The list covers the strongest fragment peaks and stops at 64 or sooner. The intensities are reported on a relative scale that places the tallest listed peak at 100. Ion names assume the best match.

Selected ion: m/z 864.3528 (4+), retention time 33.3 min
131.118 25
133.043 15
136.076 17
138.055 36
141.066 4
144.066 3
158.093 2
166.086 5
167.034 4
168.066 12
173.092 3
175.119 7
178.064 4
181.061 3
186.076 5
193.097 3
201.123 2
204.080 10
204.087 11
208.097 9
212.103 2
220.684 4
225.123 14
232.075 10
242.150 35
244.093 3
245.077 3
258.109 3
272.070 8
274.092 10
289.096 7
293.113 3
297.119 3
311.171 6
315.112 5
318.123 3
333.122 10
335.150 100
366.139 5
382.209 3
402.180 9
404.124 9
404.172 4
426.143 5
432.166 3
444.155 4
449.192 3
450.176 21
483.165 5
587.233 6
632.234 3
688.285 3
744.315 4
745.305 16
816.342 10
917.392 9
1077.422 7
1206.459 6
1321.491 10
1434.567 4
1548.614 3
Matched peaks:
- y1+, 175.119
- y2+, 335.150
- y3+, 450.176
- y4+, 587.233
- y5+, 688.285
- y6+, 745.305
- y7+, 816.342
- y8+, 917.392
- y9+, 1077.422
- y10+, 1206.459
- y11+, 1321.491
- y12+, 1434.567
- b2+, 242.150
- b3+, 402.180
- y1-NH3+, 158.093
- y2-NH3+, 318.123
- y3-H2O+, 432.166
- b2-NH3+, 225.123
- int. AT, 173.092
- int. C[Carbamidomethyl]A-CO, 204.080
- int. C[Carbamidomethyl]A, 232.075
- int. QD, 244.093
- int. DE, 245.077
- int. EQ, 258.109
- int. QC[Carbamidomethyl], 289.096
- int. YE, 293.113
- int. C[Carbamidomethyl]AT-H2O, 315.112
- int. C[Carbamidomethyl]AT, 333.122
- int. C[Carbamidomethyl]QD, 404.124
- imm C(cam), 133.043
- imm Y, 136.076
Assignment: IQC[Carbamidomethyl]ATGYEQSEHNVC[Carbamidomethyl]QDIDEC[Carbamidomethyl]TAGTHN[Deamidated]C[Carbamidomethyl]R [98%]
Mods: carbamidomethylation on C3, carbamidomethylation on C15, carbamidomethylation on C21, deamidation on N27 and carbamidomethylation on C28
Chemical formula: C135H208N44O55S4
Intensity explained: 65%
Neutral mass: 3453.382 Da
Order taken from the database: I1-Q2, A4-D17

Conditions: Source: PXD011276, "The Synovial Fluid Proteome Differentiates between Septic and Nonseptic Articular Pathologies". Species: Equus caballus. The sample: material: synovial fluid; health: osteochondrosis; extract: ProteoMiner low-abundance protein enrichment, on-bead tryptic digest. Proteins were subjected to digestion with trypsin. Instrument = Q Exactive.